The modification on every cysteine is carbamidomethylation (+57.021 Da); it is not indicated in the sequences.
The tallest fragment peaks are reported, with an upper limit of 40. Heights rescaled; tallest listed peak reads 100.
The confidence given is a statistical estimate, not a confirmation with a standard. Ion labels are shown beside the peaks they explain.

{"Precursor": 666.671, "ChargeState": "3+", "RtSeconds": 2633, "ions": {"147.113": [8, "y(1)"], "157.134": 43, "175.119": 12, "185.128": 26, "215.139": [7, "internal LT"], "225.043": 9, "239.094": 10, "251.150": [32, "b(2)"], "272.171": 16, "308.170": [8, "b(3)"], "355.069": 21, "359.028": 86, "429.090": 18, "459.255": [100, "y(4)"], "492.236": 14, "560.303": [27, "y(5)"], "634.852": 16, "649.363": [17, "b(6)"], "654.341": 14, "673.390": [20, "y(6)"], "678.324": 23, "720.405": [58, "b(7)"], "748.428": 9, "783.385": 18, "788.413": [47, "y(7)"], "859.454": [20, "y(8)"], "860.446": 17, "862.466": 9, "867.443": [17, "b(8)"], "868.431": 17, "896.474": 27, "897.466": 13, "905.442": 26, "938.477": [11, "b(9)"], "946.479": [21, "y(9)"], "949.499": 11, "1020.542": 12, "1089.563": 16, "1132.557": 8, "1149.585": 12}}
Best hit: LHGLLDAM(ox)ANSADLTPSQK
ID confidence: 99%
Formula: C84H140N24O30S | Monoisotopic mass: 1996.9888 Da | Explained intensity: 44% | Bonds covered: 13 of 18 | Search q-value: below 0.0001 | Species: Sordaria macrospora | Precursor neutral mass: 1996.991 Da | Order not fixed by the main ion series: L1-H2, L4-D6, P16-Q18

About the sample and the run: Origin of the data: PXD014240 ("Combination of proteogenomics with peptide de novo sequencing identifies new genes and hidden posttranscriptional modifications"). The sample comes from Sordaria macrospora. Experimental condition: strain: R19027 (wild type); genotype: wild type; genome: PRJNA391581; material: mycelium; time: 7 days; medium: BMM liquid medium; method: trypsin digestion, pH 8. The digest was prepared with trypsin.